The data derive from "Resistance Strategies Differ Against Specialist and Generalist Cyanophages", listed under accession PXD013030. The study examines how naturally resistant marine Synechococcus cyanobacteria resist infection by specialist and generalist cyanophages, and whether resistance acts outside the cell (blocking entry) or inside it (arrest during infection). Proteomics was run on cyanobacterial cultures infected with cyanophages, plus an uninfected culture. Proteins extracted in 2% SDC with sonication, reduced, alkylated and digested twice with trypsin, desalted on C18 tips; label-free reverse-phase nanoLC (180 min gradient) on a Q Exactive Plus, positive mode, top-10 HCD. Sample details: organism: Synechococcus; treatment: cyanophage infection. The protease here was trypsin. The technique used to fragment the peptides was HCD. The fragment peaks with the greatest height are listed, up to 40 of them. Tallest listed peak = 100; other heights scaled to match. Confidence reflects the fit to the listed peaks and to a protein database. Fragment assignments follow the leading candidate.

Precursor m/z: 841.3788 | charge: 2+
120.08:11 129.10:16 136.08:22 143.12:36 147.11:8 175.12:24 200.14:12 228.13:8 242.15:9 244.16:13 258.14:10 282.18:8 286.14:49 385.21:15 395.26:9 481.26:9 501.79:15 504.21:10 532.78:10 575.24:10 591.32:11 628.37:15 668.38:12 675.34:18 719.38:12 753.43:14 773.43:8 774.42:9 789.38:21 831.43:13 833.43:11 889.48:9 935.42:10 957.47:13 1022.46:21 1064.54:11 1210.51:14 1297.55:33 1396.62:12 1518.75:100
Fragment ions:
* 175.12 = y1
* 935.42 = y8
* 1022.46 = y9
* 1210.51 = y11
* 1297.55 = y12
* 1396.62 = y13
* 286.14 = b2
* 385.21 = b3
* 143.12 = a1
* 258.14 = a2
Likeliest peptide: (+57.02)-LDVSGMSGNTMEIDR [unlikely]
Observed mass: 1680.743 Da